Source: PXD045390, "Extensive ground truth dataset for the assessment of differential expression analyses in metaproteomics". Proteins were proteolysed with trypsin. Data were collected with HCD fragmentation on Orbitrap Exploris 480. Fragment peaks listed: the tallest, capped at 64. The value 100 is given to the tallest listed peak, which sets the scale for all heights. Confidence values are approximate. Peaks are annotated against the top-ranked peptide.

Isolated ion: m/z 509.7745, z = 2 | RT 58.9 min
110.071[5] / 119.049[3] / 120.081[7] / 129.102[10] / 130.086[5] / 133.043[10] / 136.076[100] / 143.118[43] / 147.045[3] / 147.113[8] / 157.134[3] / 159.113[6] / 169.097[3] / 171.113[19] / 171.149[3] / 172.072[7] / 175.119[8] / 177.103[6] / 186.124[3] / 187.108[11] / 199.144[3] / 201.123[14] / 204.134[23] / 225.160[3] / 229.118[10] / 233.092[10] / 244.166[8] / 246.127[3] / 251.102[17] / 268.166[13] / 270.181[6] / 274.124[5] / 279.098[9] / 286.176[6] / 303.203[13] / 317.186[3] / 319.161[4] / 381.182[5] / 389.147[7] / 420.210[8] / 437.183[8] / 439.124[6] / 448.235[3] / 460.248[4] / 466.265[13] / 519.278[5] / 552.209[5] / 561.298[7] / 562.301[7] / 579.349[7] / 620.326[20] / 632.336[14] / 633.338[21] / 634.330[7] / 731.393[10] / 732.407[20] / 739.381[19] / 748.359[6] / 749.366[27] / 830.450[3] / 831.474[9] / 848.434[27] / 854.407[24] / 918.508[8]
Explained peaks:
  147.113 y1
  319.161 y3
  420.210 y4
  519.278 y5
  620.326 y6
  749.366 y7
  848.434 y8
  171.113 b2
  270.181 b3
  129.102 y1-H2O
  130.086 y1-NH3
  143.118 a2
Peptide call: GIVETVTGDK
Confidence: 0.90
Close rivals: GIVETVTDGK [0.05]
These differ by one swap of neighbours.
PTMs: none
Molecular formula: C43H75N11O17
Theoretical neutral mass: 1017.5342 Da
Intensity explained: 26%
Backbone bonds with an ion: 7 of 9
Protein: GDP-mannose 4,6-dehydratase (gmd, Q7WYQ5)
Order not shown by the fragments: G1-I2, G8-D9
Looks chimeric with: YDC[Carbamidomethyl]LYVGK (2+, m/z 509.24): y2 204.134, b2 279.098, y3 303.203, y4 466.265, b4 552.209, y5 579.349, y6 739.381, y7 854.407